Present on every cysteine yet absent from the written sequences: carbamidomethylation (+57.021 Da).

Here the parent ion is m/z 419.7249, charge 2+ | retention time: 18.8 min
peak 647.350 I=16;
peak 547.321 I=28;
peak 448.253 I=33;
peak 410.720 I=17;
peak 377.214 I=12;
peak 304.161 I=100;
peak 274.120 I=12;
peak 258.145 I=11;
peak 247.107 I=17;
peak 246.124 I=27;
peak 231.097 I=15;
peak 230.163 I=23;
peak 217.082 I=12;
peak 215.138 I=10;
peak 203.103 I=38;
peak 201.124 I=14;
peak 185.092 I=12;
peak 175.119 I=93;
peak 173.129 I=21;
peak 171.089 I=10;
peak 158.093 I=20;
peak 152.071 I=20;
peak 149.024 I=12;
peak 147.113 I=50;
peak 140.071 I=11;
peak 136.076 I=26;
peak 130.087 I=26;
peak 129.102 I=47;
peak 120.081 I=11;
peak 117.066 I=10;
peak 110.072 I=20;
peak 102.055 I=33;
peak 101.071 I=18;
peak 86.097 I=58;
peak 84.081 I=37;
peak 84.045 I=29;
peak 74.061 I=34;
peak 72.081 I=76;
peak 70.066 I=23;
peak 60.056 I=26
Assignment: QYVATTR 98%
Molecular formula: C36H59N11O12; Precursor error: +0.9 ppm; Explained intensity: 36%; Backbone bonds with an ion: 4 of 6; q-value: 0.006; Protein: Neprilysin (nep-22, Q22763); Protein's organism: Caenorhabditis elegans; Measured neutral mass: 837.435 Da
Marked peaks:
72.081,Imm-V
74.061,Imm-T
84.045,Imm-Q-NH3
101.071,a1
136.076,Imm-Y
158.093,y1-NH3
175.119,y1
274.120,b2-H2O
377.214,y3
410.720,p-H2O++
448.253,y4
547.321,y5

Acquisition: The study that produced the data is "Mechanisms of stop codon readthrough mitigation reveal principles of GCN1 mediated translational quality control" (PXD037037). The study covers Caenorhabditis elegans and Homo sapiens. The protease here was trypsin. The measurements used Q Exactive HF as the mass spectrometer and HCD for fragmentation.